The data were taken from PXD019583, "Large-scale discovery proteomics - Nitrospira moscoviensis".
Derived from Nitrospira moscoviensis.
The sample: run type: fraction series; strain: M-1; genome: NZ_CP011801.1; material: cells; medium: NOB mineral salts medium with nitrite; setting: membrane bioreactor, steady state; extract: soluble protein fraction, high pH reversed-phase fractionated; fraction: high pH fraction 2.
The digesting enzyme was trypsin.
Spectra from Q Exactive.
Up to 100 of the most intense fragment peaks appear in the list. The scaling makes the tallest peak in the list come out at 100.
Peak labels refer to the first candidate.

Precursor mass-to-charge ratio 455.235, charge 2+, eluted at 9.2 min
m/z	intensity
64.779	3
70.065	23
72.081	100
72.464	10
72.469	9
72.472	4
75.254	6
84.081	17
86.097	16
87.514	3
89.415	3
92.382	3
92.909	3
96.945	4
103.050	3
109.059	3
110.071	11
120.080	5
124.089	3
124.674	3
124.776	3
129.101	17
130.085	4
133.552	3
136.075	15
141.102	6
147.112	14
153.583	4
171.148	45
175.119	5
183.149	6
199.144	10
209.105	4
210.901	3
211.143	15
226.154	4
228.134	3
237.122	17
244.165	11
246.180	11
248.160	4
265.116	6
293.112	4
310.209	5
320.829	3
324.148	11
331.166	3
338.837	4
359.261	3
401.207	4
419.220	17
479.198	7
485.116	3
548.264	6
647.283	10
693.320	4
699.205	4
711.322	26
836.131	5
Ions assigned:
- y(1), 147.112
- y(2), 248.160
- y(5), 419.220
- y(7), 711.322
- b(2), 199.144
- b(5), 548.264
- y(1)-H2O, 129.101
- y(1)-NH3, 130.085
- y(5)-H2O, 401.207
- y(7)-H2O, 693.320
- a(2), 171.148
- int(YE-CO), 265.116
- int(YE), 293.112
- immonium V, 72.081
- immonium K-NH3, 84.081
- immonium Y, 136.075
Rank 1: VVYEGGGTK
Conf.: confident
Other candidates: n/a
Calculated mass: 908.4603 Da; Explained intensity: 52%; Bonds covered: 5 of 8; Source protein: Peptidase C14 caspase domain-containing protein (NITMOv2_3684, A0A0K2GGK9); Organism: Nitrospira moscoviensis